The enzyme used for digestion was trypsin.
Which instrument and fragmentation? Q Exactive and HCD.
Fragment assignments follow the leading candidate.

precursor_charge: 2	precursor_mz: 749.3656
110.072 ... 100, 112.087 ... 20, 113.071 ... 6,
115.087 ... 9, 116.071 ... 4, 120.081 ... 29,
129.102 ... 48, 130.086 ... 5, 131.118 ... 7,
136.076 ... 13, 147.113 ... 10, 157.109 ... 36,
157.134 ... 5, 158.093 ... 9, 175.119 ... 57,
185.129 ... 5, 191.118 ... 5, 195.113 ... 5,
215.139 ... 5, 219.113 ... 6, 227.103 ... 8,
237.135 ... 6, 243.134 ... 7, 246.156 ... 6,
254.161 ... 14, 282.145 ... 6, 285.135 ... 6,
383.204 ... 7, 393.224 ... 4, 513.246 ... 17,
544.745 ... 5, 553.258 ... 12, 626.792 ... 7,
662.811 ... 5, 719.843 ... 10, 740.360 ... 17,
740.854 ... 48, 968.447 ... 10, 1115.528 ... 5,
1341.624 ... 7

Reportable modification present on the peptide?
The answer is no.

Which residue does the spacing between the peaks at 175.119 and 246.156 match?
Taking the difference yields 71.037, in agreement with alanine (A), residue mass 71.037.

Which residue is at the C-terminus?
R = arginine.

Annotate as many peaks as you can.
y1 +R at 175.119, y2 +A at 246.156, y3 +F at 393.224, y9 at 1115.528, y11 +PE at 1341.624, b2 +RP at 254.161, b3 +E at 383.204, b8 at 968.447, b9++ +H at 553.258, b10++ +F at 626.792, y1-H2O at 157.109, y1-NH3 at 158.093, b2-NH3 at 237.135, b9-NH3++ at 544.745, precursor-H2O++ at 740.360, precursor-NH3++ at 740.854, internal FA-CO at 191.118, internal FA at 219.113, internal PE at 227.103, internal HF at 285.135, imm. H at 110.072, imm. R-NH3 at 112.087, imm. F at 120.081, imm. Y at 136.076

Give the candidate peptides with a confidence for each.
RPEYTSAYHFAR, 99%

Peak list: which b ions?
b2, b3, b8, b9 and b10.

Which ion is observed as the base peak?
Peak m/z 110.072 -> imm. H: the immonium ion of histidine.

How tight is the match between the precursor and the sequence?
The calculated m/z equals 749.3653; accordingly, the error equals +0.4 ppm.

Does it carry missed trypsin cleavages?
No missed sites.